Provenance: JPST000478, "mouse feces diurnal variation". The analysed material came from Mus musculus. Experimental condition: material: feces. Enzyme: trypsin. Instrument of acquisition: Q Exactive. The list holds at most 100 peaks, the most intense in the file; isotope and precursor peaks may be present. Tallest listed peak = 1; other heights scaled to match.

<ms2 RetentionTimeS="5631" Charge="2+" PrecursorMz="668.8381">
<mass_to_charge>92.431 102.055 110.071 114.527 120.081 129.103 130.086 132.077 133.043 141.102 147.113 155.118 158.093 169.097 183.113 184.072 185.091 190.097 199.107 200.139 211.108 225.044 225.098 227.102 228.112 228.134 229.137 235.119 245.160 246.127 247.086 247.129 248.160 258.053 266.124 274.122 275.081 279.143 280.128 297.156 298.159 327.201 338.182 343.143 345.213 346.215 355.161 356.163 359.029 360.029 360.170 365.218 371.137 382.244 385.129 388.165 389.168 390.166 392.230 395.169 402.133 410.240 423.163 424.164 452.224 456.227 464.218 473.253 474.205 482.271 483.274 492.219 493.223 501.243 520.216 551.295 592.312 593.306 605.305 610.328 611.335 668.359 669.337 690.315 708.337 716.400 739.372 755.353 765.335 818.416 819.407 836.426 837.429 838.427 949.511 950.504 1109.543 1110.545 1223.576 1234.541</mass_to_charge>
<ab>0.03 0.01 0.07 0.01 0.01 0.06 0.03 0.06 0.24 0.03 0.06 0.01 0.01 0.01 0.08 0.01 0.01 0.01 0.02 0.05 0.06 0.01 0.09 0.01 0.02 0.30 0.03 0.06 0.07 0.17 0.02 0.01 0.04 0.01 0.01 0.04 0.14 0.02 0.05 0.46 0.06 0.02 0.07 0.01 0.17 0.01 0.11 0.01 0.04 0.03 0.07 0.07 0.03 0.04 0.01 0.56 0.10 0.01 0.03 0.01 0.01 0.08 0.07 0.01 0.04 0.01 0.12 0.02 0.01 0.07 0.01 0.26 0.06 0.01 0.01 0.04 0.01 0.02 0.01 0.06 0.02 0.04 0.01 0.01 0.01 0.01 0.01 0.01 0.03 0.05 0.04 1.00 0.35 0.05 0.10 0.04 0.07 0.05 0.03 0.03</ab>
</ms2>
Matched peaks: 147.113 y1 +K, 248.160 y2 +T, 345.213 y3 +P, 482.271 y4 +H, 610.328 y5 +Q, 739.372 y6 +E, 836.426 y7 +P, 949.511 y8 +I, 1109.543 y9 +C(cam), 1223.576 y10 +N, 228.134 b2 +IN, 388.165 b3 +C(cam), 501.243 b4 +I, 129.103 y1-H2O, 130.086 y1-NH3, 327.201 y3-H2O, 593.306 y5-NH3, 297.156 y5-NH3 2+, 818.416 y7-H2O, 211.108 b2-NH3, 371.137 b3-NH3, 200.139 a2, 360.170 a3, 473.253 a4, 199.107 int(PT), 227.102 int(PE), 235.119 int(HP), 246.127 int(C(cam)I-CO), 247.086 int(NC(cam)-CO), 266.124 int(QH), 274.122 int(C(cam)I), 275.081 int(NC(cam)), 355.161 int(PEQ), 395.169 int(EQH), 492.219 int(PEQH), 102.055 immonium E, 110.071 immonium H, 133.043 immonium C(cam), 229.137 b2 isotope, 247.129 int(C(cam)I-CO) isotope, 346.215 y3 isotope, 356.163 int(PEQ) isotope, 389.168 b3 isotope, 483.274 y4 isotope, 493.223 int(PEQH) isotope, 611.335 y5 isotope, 837.429 y7 isotope, 838.427 y7 2nd isotope, 1110.545 y9 isotope
Top candidate: INC(cam)IPEQHPTK
Confidence: near certain, 99%
Mods: carbamidomethylation on C3 | Monoisotopic mass: 1335.6605 Da | Mass error: +0.8 ppm | Share of listed intensity explained: 77% | Bonds covered: 10 of 10 | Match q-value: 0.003 | Organism: Mus musculus | Measured neutral mass: 1335.662 Da | Order not shown by the fragments: none